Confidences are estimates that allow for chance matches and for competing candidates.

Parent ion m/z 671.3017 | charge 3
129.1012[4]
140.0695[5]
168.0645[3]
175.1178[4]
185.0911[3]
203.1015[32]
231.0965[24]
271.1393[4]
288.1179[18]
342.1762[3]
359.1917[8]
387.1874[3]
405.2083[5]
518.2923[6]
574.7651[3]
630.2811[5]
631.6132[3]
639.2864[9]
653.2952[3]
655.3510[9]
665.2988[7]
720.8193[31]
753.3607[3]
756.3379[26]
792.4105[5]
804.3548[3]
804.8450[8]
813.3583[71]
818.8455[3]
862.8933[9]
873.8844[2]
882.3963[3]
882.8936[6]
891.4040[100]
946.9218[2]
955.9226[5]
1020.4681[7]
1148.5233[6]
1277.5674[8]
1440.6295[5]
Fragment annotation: 175.12 is y1; 405.21 is y3; 518.29 is y4; 655.35 is y5; 792.41 is y6; 1020.47 is y7; 1148.52 is y8; 574.77 is y8++; 1277.57 is y9; 639.29 is y9++; 1440.63 is y10; 720.82 is y10++; 756.34 is y11++; 813.36 is y12++; 862.89 is y13++; 891.40 is y14++; 955.92 is y15++; 231.10 is b2; 288.12 is b3; 387.19 is b4; 804.35 is b13++; 630.28 is y9-H2O++; 804.85 is y12-NH3++; 882.40 is y14-H2O++; 882.89 is y14-NH3++; 946.92 is y15-H2O++; 203.10 is a2; 359.19 is a4; 665.30 is parent-H2O+++; 271.14 is GVN internal; 342.18 is GVNA internal
Proposed peptide: TEGVNAYEQC(nem)HHLTER 99%
PTMs: N-ethylmaleimide on C10
Elemental formula: C84H126N26O30S
Calculated mass: 2010.8854 Da
Share of listed intensity explained: 94%
Backbone bonds with an ion: 14 of 15
Neutral mass: 2010.883 Da

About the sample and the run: Species in the dataset: Yarrowia lipolytica and Rhodotorula toruloides. Recorded for this sample: strain: IFO0880; material: cells; method: label-free data-dependent acquisition, Orbitrap Fusion Lumos. Proteins were cut into peptides with trypsin. Tandem mass spectra were obtained by HCD.